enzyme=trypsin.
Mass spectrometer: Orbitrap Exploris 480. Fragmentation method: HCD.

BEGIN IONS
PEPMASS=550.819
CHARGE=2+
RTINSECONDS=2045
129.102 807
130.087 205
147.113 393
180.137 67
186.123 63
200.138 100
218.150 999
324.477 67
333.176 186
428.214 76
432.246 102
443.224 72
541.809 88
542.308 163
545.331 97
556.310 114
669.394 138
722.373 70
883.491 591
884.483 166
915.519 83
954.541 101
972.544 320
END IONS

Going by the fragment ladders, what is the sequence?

A neutral mass of 1099.623 Da follows from the precursor at m/z 550.819 with charge 2+.

With water plus a proton (19.018) as the starting point, the y ladder from the C-terminus reads:
y1 147.113: +128.095 = K
y2 218.150: +71.037 = A
y3 333.176: +115.026 = D
y4 432.246: +99.070 = V
y5 545.331: +113.085 = L/I
y(n) 915.519: +370.188 = a gap (residues unknown)
y(n) 972.544: +57.025 = G
From the final y ion to the full peptide (MH+): 128.09 = K

Here is the b series, read from the N-terminus and starting from a proton (1.007):
b2 186.123: +185.116 = a gap that could be G + K
b4 443.224: +257.101 = a gap that could be A + W, or C(+57.02) + P, or E + Q
b5 556.310: +113.086 = L/I
b6 669.394: +113.084 = L/I
b8 883.491: +214.097 = a gap that could be D + V
Step from the final b ion to the whole peptide (MH+ - H2O): 199.13 = a gap that could be A + K

What the steps support is KG<gap 257.101>LLVDAK; they leave the rest open. Each L may be isoleucine.

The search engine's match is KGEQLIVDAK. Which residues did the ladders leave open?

257.101 Da is EQ, whose residues add up to 257.101.
The peptide's calculated mass is 1099.624 Da.

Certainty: 99%
Explained peaks:
147.113,y1
218.150,y2
333.176,y3
432.246,y4
545.331,y5
915.519,y8
972.544,y9
186.123,b2
443.224,b4
556.310,b5
669.394,b6
883.491,b8
129.102,y1-H2O
130.087,y1-NH3
200.138,y2-H2O
541.809,parent-H2O++
542.308,parent-NH3++
428.214,int(GEQL)